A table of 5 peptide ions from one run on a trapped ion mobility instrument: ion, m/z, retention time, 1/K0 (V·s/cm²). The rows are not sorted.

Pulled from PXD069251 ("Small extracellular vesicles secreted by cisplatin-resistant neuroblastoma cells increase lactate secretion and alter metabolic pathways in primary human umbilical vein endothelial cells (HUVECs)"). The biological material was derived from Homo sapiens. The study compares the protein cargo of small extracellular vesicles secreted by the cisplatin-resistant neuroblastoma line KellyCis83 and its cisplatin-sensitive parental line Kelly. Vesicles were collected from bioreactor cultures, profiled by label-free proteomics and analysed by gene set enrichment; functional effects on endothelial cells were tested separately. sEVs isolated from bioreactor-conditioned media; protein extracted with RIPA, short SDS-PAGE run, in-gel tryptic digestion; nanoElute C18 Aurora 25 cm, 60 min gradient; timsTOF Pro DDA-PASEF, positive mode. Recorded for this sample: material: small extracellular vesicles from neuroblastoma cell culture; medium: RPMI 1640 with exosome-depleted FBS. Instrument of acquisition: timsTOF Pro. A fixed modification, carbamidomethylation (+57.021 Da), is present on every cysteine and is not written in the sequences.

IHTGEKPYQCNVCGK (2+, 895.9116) RT 10.1 min; 1/K0 = 1.064
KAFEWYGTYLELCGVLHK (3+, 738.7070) RT 45.4 min; 1/K0 = 0.957
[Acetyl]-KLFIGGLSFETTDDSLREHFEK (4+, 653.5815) RT 43.5 min; 1/K0 = 0.898
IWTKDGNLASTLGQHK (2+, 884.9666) RT 29.6 min; 1/K0 = 1.164
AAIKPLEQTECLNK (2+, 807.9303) RT 20.0 min; 1/K0 = 1.048